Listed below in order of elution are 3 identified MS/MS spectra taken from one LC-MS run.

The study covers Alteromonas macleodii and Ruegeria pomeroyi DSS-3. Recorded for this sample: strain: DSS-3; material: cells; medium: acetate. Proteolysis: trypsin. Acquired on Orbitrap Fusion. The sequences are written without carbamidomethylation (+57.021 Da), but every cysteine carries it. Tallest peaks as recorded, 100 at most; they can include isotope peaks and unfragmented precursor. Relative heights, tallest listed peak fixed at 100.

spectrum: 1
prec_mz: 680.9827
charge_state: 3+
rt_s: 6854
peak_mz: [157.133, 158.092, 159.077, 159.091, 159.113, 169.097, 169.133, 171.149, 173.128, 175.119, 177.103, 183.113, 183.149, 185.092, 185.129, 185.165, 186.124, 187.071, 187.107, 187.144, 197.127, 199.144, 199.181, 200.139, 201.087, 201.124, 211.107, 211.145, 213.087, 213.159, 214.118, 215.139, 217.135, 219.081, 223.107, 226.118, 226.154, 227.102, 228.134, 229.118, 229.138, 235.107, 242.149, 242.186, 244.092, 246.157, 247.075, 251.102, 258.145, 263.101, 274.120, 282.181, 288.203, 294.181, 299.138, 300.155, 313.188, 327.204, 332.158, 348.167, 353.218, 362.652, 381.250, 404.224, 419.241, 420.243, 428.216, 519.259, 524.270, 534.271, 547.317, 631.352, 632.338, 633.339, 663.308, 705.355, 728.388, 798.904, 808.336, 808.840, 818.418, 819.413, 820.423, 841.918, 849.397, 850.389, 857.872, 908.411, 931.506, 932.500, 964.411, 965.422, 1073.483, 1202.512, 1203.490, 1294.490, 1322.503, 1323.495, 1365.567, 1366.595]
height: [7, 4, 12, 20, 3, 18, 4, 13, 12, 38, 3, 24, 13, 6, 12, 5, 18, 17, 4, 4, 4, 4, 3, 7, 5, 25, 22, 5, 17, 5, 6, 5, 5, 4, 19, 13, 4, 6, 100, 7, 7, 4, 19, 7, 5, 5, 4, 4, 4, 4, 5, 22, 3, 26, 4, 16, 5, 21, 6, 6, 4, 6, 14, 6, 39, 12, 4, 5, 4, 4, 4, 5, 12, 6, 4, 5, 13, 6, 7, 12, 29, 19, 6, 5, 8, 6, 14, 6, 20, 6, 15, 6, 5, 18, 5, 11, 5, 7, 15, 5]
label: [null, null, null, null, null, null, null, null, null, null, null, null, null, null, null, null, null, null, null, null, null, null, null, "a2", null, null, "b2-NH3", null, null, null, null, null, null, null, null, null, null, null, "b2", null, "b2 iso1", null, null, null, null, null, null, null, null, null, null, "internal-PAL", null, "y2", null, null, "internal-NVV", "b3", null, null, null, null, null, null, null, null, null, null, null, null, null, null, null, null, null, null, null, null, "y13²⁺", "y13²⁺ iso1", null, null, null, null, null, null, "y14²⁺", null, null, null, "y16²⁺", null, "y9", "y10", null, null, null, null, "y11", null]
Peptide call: LNVVSYYENDSCPALKF, carrying a sodium ion in place of a proton (+21.982 Da) at an undetermined site (fairly high, 90%)

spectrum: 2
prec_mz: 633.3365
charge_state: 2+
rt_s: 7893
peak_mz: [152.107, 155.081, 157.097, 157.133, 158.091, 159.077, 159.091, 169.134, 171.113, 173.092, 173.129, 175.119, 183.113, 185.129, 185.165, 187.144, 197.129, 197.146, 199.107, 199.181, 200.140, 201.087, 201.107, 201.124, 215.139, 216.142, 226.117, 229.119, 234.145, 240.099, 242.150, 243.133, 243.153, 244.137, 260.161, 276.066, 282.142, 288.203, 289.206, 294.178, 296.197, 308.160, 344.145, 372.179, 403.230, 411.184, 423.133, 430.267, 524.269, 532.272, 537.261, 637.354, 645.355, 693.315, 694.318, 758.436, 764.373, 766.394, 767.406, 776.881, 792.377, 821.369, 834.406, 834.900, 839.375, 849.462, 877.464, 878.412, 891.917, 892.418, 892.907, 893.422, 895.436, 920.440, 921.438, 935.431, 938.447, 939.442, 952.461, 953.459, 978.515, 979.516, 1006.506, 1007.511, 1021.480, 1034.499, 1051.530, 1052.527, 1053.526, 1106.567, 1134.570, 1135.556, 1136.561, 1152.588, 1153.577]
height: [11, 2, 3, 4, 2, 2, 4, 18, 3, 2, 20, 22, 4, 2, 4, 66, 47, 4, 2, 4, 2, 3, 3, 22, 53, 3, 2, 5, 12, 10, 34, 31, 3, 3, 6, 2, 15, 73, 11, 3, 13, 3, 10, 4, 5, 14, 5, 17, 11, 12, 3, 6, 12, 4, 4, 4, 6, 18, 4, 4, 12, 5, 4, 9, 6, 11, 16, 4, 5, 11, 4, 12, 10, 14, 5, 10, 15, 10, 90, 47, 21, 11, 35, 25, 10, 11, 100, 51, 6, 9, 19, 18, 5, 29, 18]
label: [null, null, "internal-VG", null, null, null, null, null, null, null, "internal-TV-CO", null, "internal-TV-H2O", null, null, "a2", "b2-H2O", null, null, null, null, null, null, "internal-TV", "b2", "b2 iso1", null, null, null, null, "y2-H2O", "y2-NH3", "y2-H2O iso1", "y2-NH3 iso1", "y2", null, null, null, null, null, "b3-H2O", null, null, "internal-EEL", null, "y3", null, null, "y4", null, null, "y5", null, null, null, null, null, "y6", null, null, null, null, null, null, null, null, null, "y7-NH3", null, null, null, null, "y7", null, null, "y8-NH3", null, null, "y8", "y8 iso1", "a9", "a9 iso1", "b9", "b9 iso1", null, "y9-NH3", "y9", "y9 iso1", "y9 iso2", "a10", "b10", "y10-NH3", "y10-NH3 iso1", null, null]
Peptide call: LTVGEELLEQI plus a sodium ion in place of a proton (+21.982 Da), site not determined (fairly high, 90%)

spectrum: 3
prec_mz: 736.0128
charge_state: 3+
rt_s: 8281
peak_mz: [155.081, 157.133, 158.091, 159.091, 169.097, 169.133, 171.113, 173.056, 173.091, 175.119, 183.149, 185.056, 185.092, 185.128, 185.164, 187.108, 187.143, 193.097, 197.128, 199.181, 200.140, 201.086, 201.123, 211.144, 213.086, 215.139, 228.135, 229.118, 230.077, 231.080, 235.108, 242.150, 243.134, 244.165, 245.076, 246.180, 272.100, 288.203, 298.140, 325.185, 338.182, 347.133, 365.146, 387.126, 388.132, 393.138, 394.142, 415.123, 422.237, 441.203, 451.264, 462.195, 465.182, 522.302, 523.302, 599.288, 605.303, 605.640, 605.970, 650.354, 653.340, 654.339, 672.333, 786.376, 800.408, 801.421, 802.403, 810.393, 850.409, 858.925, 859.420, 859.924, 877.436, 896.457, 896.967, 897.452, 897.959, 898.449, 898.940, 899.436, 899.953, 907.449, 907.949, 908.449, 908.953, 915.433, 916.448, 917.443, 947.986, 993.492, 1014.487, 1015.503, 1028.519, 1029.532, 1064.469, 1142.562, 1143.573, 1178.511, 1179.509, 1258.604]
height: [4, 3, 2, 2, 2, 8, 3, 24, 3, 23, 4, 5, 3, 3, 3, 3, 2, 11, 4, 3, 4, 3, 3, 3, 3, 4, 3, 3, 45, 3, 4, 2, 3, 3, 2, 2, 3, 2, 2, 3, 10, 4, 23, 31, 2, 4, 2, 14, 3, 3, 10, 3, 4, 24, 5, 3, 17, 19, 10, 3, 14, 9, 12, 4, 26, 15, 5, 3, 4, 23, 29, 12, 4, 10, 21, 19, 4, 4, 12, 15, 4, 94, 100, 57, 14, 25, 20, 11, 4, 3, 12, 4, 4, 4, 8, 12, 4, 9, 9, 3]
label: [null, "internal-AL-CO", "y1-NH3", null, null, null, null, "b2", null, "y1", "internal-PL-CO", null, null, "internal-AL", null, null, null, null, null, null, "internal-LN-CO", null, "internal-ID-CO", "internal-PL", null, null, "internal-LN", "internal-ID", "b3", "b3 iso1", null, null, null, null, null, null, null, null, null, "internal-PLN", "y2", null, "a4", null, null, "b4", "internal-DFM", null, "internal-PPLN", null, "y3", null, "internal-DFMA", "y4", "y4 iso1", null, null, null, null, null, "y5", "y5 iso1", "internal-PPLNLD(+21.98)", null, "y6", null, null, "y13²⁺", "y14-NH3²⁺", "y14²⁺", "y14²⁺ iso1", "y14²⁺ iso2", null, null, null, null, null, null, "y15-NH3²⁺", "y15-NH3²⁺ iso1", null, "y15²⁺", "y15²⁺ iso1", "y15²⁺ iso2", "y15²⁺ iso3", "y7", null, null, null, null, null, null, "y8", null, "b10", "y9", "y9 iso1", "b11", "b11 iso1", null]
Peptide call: DGGYPPLNLDNIDFMALYR with a sodium ion in place of a proton (+21.982 Da) (unlocalised) (fairly high, 90%)